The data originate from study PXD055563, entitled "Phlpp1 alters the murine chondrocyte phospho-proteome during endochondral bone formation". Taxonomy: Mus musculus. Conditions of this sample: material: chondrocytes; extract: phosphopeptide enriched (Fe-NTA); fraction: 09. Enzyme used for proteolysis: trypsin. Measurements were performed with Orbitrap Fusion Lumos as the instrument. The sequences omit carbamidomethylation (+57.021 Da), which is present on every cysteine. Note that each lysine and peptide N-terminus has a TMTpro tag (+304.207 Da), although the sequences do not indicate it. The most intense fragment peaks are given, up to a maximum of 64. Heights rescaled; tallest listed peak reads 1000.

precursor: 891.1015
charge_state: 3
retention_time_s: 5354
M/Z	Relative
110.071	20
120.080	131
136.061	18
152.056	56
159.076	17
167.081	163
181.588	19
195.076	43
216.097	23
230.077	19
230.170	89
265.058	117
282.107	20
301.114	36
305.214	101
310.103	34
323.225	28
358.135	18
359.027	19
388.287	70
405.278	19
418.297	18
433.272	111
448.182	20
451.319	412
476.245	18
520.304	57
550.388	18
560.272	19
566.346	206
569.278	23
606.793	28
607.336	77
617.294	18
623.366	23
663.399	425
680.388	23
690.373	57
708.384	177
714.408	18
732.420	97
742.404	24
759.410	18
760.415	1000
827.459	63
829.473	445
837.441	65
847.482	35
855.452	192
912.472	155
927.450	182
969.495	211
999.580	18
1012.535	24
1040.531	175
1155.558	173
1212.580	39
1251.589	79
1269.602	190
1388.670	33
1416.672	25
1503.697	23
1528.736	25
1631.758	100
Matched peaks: 451.319 is y1 | 566.346 is y2 | 663.399 is y3 | 927.450 is y5 | 433.272 is b1 | 520.304 is b2 | 607.336 is b3 | 708.384 is b4 | 855.452 is b5 | 912.472 is b6 | 969.495 is b7 | 1040.531 is b8 | 1155.558 is b9 | 1212.580 is b10 | 1269.602 is b11 | 1416.672 is b12 | 1503.697 is b13 | 1631.758 is b15 | 732.420 is y4-98 | 829.473 is y5-98 | 999.580 is y7-98 | 690.373 is b4-18 | 837.441 is b5-18 | 1251.589 is b11-18 | 405.278 is a1 | 680.388 is a4 | 827.459 is a5 | 1012.535 is a8 | 1388.670 is a12 | 159.076 is internal SA | 216.097 is internal SAG | 230.077 is internal DGG | 265.058 is internal PS(ph) | 301.114 is internal GGAD | 120.080 is imm(F) | 305.214 is intact tag
Match: QSSTFGGADGGFSAGIPS(ph)PDK
Posterior probability: 0.99
Next best: none in contention
Chemical formula: C101[13C]14H178N25[15N]4O41P
Calculated mass: 2670.2824 Da
Precursor mass error: +0.1 ppm
Backbone bonds with an ion: 18 of 20
Precursor neutral mass: 2670.283 Da
Order not fixed by the main ion series: A14-G15, P17-S18